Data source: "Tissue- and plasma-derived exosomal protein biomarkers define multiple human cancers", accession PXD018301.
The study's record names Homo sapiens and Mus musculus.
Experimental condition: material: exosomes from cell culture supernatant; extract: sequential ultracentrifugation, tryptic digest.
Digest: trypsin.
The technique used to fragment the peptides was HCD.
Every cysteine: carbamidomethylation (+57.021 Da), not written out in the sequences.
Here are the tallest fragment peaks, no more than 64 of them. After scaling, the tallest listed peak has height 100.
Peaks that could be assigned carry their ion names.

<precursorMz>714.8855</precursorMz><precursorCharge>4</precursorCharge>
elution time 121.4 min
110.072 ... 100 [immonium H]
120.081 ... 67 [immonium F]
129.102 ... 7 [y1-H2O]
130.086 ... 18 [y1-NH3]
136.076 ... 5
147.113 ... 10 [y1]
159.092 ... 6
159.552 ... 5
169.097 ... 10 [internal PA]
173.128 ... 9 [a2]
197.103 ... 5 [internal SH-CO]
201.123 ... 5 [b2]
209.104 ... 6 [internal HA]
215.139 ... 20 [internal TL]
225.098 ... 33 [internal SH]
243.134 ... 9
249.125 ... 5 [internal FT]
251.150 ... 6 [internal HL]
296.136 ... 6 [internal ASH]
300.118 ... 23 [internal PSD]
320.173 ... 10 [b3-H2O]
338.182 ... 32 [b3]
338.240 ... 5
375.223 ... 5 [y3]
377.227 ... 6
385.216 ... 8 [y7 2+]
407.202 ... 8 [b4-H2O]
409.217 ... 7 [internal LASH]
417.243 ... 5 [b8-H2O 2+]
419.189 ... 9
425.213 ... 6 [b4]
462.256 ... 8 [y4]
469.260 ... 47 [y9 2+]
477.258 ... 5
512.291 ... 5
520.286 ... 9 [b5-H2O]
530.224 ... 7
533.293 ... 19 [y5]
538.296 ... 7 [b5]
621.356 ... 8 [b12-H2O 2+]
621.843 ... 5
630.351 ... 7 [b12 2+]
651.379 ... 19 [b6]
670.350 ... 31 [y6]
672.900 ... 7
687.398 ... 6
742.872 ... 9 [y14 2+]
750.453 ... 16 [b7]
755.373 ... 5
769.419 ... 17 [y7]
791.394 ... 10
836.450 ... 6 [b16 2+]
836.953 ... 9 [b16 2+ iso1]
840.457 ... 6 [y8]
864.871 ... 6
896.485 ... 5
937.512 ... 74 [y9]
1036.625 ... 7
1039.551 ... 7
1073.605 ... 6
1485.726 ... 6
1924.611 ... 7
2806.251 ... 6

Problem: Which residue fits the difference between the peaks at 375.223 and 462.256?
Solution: Between the peaks lies a gap of 87.033, matching serine (S), for which the residue mass is 87.032.

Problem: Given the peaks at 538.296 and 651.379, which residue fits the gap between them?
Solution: The separation is 113.083, consistent with leucine or isoleucine (L/I) at residue mass 113.084.

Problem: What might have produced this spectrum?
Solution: LSHSLLVTLASHLPSDFTPAVHASLDK (high, 99%)